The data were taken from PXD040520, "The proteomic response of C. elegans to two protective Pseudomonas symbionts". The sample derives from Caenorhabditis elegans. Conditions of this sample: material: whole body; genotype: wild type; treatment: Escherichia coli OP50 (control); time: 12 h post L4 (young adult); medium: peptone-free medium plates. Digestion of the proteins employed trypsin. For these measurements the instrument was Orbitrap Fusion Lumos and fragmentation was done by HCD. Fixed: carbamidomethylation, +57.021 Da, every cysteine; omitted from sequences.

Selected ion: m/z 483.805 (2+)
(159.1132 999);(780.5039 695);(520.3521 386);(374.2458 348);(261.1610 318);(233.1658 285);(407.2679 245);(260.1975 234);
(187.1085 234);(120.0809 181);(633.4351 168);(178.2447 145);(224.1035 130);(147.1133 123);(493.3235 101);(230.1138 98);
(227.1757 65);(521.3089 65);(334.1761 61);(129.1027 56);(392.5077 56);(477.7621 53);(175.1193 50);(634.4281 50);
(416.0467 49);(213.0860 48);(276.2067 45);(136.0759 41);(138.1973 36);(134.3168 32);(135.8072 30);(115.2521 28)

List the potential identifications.
SVFIIFLK
Confidence in the match: 0.99

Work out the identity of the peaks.
- imm(F), 120.08
- y1-18, 129.10
- y1, 147.11
- a2, 159.11
- b2, 187.11
- II internal, 227.18
- FI-28 internal, 233.17
- y2, 260.20
- FI internal, 261.16
- b3, 334.18
- FII internal, 374.25
- y3, 407.27
- y4, 520.35
- y5, 633.44
- y6, 780.50

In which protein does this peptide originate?
V-type proton ATPase 116 kDa subunit a 2 (vha-5, G5EEK9), residues 220 to 227.